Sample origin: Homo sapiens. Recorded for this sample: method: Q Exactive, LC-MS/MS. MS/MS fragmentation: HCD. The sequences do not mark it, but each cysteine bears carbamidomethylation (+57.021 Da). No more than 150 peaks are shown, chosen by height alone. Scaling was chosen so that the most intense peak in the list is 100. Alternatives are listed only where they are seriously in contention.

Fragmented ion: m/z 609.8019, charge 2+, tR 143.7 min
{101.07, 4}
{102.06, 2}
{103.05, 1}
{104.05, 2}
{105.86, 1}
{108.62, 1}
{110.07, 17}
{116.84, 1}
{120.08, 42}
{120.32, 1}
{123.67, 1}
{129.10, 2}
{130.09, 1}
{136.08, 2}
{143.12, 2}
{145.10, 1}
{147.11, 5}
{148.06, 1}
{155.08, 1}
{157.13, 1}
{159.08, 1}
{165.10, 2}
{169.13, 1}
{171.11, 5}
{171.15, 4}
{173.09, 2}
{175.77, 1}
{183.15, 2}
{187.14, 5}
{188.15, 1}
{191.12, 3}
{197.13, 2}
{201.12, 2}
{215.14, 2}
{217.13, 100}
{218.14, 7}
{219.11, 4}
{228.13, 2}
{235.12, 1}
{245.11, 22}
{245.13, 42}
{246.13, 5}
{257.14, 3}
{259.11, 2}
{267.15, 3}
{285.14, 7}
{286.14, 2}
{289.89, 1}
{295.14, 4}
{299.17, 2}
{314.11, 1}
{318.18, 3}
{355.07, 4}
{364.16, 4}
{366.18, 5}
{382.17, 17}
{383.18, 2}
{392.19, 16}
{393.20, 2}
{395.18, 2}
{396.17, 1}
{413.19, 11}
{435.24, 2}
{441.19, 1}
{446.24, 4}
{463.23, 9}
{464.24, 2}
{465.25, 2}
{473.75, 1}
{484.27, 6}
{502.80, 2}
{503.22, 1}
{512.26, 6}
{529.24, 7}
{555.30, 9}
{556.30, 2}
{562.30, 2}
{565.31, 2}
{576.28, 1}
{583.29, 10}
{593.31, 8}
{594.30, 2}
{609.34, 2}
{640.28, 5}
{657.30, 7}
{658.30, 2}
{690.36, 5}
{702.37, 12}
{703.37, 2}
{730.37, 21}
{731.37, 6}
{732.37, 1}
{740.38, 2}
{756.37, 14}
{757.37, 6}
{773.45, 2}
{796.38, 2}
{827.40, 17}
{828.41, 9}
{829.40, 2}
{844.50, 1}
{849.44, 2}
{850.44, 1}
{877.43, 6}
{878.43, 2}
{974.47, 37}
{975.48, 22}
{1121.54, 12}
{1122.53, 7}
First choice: PFFAVQFHPE
ID confidence: 99%
Molecular formula: C61H79N13O14; Calculated monoisotopic mass: 1217.5869 Da; Intensity explained: 75%; Bonds covered: 9 of 9; Organism: Homo sapiens; Precursor neutral mass: 1217.589 Da; Order not fixed by the main ion series: none
Assignments:
ion	m/z
imm Q	101.07
imm E	102.06
imm H	110.07
imm F	120.08
internal AV-CO	143.12
y1	148.06
internal AV	171.11
internal FA-CO	191.12
a2	217.13
a2 M+1	218.14
internal FA	219.11
internal VQ	228.13
internal HP	235.12
y2	245.11
b2	245.13
b2 M+1	246.13
internal FH-CO	257.14
internal FF-CO	267.15
internal FH	285.14
internal FH M+1	286.14
internal FF	295.14
internal AVQ	299.17
internal FAV	318.18
y3-H2O	364.16
internal FFA	366.18
y3	382.17
y3 M+1	383.18
b3	392.19
b3 M+1	393.20
internal QFH	413.19
internal FAVQ	446.24
b4	463.23
b4 M+1	464.24
internal FFAV	465.25
internal VQFH	512.26
y4	529.24
b5	562.30
y5-NH3	640.28
y5	657.30
y5 M+1	658.30
b6	690.36
y6	756.37
y6 M+1	757.37
y7	827.40
y7 M+1	828.41
b8	974.47
b8 M+1	975.48
y9	1121.54
y9 M+1	1122.53